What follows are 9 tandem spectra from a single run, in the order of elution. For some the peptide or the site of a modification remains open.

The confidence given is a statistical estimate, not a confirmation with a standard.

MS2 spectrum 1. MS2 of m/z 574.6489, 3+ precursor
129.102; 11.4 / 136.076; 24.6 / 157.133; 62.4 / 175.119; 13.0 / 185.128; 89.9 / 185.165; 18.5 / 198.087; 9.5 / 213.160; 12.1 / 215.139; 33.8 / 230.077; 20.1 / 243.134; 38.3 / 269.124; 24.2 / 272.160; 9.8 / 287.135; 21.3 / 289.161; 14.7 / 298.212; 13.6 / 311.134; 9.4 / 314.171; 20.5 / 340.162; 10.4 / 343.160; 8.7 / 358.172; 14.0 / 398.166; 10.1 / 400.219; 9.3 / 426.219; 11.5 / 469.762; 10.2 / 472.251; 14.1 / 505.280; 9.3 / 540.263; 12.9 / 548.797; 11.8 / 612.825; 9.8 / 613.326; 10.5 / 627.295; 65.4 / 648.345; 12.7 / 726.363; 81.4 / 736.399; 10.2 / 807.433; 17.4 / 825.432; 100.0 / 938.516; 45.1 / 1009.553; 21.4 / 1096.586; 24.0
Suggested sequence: not identified
Measured neutral mass: 1720.925 Da

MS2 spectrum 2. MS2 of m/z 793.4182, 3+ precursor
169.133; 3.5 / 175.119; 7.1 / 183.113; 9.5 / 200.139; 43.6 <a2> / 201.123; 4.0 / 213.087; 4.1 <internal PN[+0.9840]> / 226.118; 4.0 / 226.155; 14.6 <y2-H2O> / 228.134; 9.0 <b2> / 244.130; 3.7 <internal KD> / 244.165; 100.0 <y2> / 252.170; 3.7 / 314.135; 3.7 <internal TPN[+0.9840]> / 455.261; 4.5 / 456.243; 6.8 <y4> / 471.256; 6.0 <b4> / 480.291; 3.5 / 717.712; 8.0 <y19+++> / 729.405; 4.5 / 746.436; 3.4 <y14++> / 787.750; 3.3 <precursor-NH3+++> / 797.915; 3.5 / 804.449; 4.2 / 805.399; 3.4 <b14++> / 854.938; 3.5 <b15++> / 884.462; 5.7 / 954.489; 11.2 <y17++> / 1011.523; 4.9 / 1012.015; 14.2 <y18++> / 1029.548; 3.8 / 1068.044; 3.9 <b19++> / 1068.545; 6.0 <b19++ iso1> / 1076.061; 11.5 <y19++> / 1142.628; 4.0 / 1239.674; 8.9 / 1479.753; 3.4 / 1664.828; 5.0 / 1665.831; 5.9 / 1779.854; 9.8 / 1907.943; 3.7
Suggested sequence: NIKDWDDLARPGVEVITPN[+0.9840]PK, highly likely, 90%
Modified residues: deamidation on N19 | Elemental formula: C106H168N28O34 | Measured neutral mass: 2377.233 Da | Stretches of unproven order: N1-I2, W5-D7, L8-E14, I16-T17, P18-N19, P20-K21

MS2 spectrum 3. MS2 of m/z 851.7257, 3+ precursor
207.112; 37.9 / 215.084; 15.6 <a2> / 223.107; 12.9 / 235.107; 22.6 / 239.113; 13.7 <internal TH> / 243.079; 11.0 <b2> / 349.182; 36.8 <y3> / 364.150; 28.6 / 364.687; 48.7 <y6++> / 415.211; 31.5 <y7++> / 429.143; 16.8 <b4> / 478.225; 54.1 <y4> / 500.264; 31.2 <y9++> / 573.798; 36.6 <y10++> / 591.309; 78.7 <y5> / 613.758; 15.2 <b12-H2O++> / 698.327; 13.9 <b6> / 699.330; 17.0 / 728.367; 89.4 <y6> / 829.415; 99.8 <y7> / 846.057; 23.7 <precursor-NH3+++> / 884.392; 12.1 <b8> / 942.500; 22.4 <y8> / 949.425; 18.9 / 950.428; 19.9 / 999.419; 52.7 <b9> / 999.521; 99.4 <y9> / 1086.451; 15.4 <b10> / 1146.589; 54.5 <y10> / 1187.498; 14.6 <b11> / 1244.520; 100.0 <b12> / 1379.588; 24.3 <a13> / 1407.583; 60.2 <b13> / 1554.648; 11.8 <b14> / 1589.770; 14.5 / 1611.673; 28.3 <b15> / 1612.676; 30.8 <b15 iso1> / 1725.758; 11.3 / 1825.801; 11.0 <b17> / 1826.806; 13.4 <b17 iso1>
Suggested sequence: C[+39.9949]VEGLRGEDSTGYFGLTHLESSR, more likely than not, 75%
Measured neutral mass: 2552.155 Da

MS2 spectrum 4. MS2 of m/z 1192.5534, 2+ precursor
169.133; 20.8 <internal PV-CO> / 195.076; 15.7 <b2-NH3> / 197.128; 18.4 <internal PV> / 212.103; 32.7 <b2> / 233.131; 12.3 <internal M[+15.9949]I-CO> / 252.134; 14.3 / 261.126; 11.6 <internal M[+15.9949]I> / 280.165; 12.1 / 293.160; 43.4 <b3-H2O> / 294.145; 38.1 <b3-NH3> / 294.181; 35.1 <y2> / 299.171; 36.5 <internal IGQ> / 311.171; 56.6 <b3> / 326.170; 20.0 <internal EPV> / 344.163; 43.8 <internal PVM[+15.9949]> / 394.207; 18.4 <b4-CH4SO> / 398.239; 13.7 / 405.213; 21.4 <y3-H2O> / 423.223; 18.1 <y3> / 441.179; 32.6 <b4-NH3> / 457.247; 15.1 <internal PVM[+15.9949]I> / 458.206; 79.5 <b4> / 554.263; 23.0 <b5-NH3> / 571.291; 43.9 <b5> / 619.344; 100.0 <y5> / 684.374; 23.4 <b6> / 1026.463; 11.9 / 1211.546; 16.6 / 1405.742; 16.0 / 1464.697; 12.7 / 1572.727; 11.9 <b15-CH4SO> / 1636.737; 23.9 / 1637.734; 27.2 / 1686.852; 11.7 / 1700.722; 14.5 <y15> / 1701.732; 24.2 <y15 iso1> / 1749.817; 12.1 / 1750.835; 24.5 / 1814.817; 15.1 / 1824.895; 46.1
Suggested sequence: NPVM[+15.9949]ILGDGMIGQMM[+31.9898]EPVEFK, less likely, 15%; NPVM[+15.9949]ILGDGMIGQM[+31.9898]MEPVEFK, less likely, 15%; NPVM[+15.9949]ILGDGM[+31.9898]IGQMMEPVEFK, less likely, 5%
Same sequence; the site is what is uncertain.
Measured neutral mass: 2383.092 Da

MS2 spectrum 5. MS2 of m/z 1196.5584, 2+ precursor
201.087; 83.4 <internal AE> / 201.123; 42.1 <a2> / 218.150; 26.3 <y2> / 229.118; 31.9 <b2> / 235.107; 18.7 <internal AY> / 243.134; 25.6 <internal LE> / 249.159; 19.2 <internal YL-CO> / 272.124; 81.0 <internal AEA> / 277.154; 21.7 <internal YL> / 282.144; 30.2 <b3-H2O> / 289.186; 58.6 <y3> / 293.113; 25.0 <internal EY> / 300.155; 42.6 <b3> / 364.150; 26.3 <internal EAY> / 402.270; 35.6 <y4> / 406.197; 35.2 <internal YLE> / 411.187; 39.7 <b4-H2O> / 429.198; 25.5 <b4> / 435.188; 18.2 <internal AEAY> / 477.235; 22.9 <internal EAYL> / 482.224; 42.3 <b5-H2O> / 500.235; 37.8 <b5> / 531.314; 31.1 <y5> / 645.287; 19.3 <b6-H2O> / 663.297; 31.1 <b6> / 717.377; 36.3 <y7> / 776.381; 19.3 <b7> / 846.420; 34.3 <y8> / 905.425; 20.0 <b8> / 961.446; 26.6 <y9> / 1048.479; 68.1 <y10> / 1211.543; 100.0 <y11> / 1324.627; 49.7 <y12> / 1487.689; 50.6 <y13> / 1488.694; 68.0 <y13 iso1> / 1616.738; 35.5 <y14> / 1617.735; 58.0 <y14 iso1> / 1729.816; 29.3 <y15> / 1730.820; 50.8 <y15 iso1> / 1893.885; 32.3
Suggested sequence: EVAEAYLEYLYSDEGQ[+0.9840]EIAAK, almost certain, 98%
Modified residues: deamidation on Q16 | Elemental formula: C107H158N22O40 | Measured neutral mass: 2391.102 Da | Stretches of unproven order: E1-V2, G15-Q16, A20-K21

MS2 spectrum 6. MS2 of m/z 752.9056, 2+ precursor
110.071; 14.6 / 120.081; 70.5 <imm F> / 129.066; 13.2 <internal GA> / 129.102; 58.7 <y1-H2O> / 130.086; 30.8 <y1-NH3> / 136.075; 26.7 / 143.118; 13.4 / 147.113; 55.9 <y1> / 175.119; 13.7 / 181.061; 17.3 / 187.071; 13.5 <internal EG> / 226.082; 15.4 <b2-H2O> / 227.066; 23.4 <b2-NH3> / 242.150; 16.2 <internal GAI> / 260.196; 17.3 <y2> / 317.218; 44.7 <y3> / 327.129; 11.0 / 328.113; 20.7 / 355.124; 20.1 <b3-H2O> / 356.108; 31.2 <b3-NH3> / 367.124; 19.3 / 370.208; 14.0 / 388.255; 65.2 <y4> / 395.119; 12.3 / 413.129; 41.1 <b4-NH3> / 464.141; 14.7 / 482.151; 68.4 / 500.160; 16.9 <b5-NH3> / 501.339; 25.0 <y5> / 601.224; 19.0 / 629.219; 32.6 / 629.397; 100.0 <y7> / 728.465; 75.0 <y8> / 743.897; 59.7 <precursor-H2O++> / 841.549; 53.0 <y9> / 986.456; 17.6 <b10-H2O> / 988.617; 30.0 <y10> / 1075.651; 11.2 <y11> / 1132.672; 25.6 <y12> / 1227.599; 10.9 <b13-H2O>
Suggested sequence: QN[+0.9840]EGSFLVGAIAGLK, almost certain, 99%
Modified residues: deamidation on N2 | Elemental formula: C67H109N17O22 | Measured neutral mass: 1503.797 Da | Stretches of unproven order: Q1-E3, G9-A10

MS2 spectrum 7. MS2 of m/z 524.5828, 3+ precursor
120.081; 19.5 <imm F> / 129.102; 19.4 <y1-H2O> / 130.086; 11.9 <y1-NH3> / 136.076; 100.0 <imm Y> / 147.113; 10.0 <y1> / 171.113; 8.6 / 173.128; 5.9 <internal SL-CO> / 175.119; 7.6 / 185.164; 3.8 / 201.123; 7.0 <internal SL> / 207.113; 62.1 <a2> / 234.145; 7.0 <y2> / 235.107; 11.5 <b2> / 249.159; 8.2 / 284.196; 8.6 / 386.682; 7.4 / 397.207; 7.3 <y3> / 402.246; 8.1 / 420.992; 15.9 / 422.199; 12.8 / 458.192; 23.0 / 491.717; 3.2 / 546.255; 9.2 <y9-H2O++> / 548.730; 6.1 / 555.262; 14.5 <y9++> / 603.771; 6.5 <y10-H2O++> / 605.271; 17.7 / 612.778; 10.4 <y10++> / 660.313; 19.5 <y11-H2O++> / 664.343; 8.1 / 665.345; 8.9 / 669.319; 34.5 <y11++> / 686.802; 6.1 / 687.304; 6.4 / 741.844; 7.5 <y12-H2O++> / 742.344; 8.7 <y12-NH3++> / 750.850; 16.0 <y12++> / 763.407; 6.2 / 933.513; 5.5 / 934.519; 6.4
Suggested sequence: AYLDSLVDFIYSK, carrying a calcium ion in place of two protons (+37.947 Da) at an undetermined site, highly likely, 90%
Measured neutral mass: 1570.727 Da

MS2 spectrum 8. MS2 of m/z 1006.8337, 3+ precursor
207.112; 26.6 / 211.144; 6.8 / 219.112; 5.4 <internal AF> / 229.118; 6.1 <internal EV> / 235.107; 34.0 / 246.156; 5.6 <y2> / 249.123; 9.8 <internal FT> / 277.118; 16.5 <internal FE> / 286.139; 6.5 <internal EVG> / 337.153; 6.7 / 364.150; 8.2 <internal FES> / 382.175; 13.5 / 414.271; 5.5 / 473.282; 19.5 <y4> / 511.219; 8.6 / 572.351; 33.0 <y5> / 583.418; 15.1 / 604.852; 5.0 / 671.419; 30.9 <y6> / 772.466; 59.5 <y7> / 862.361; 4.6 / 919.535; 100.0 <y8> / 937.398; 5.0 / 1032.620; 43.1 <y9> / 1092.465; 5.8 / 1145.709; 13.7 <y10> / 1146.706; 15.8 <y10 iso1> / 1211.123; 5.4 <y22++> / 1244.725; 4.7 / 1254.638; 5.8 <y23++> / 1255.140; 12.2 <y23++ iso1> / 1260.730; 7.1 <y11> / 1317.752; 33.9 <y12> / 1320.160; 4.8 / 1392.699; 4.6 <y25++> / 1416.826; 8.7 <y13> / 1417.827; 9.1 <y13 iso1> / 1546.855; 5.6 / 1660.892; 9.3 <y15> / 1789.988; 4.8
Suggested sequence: C[+57.0215]AFESGQTQSMKDEVGDLLFTVVNLAR as its M+3 isotope, almost certain, 99%
Modified residues: carbamidomethylation on C1 | Elemental formula: C129H207N35O44S2 | Measured neutral mass: 3017.479 Da (M+3 peak) | Stretches of unproven order: C1-A2, F3-E4, G6-K12, D13-E14, N24-L25, A26-R27

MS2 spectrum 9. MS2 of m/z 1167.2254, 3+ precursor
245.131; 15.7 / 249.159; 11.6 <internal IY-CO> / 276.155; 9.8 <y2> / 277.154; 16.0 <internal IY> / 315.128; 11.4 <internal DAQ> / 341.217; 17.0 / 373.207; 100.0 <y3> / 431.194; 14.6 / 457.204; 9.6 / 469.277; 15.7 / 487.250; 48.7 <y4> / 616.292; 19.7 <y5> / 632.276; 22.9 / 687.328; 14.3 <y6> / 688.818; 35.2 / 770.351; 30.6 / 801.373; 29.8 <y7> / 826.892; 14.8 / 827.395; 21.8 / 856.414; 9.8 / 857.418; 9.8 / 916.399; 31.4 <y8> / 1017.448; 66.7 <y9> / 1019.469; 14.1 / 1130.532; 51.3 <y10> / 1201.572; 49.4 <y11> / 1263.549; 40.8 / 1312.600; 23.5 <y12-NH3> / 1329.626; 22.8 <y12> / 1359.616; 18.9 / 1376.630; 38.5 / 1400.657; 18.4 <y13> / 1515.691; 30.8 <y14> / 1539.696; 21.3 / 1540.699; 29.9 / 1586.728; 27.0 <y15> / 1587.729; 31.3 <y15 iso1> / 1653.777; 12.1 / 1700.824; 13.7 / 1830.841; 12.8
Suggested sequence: IQLQNSGEFDEIYIM[+15.9949]IADAQALTDNAENPEK as its M+3 isotope, highly likely, 85%
Modified residues: oxidation on M15 | Elemental formula: C150H234N38O56S | Measured neutral mass: 3498.654 Da (M+3 peak) | Stretches of unproven order: I1-I16, E30-K31

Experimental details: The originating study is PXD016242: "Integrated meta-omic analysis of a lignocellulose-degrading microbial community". Protease for the digest: trypsin. Measured on Q Exactive (HCD).